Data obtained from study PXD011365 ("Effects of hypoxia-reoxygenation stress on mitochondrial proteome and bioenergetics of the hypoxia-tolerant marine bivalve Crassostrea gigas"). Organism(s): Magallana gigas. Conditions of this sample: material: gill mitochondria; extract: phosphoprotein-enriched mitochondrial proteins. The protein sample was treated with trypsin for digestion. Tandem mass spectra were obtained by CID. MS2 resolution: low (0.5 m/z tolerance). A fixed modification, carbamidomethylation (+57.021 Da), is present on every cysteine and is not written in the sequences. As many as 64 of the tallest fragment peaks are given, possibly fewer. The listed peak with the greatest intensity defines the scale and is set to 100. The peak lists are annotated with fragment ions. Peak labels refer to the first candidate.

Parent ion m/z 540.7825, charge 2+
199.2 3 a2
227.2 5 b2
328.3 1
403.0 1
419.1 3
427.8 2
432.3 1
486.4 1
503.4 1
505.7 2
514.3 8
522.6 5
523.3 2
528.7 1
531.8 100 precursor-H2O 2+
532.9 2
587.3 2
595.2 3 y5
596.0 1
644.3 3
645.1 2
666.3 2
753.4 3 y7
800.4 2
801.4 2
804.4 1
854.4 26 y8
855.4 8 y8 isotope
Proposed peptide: ILTSADFADK (confidence 90%)
PTMs: none
Elemental formula: C48H77N11O17
Theoretical neutral mass: 1079.5499 Da
Backbone bonds with an ion: 3 of 9
Precursor neutral mass: 1079.550 Da
Order not shown by the fragments: S4-A5, D6-K10